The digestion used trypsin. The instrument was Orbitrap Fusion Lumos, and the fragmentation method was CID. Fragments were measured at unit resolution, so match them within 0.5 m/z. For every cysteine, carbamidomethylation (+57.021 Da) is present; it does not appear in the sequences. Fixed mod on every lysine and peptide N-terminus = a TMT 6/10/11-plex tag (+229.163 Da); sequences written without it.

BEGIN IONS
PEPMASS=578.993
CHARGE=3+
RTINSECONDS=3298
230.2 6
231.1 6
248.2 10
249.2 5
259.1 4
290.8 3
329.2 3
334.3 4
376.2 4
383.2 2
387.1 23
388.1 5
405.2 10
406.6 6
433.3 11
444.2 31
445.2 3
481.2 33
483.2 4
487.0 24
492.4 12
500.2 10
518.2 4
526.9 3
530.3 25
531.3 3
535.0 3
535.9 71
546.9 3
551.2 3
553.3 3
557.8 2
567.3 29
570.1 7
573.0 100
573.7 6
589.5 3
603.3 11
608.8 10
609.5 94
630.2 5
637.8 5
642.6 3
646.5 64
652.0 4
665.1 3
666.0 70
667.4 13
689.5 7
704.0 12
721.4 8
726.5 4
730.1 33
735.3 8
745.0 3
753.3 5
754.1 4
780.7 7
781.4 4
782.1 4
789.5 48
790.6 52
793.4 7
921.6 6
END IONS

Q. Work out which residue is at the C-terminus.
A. That is lysine (K).

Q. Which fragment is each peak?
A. {"y1 +K": 376.2, "y2 +G": 433.3, "y3 +P": 530.3, "y7(2+)": 553.3, "y8(2+) +W": 646.5, "y9(2+) +D": 704.0, "b1 +V": 329.2, "b2 +D": 444.2, "b3 +W": 630.2, "b4 +Y": 793.4, "b7(2+) +QQR": 603.3, "b8(2+) +P": 652.0, "precursor-H2O(3+)": 573.0, "b2 isotope": 445.2, "y3 isotope": 531.3}

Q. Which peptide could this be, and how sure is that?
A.
1) VDWYQQRPGK [secure]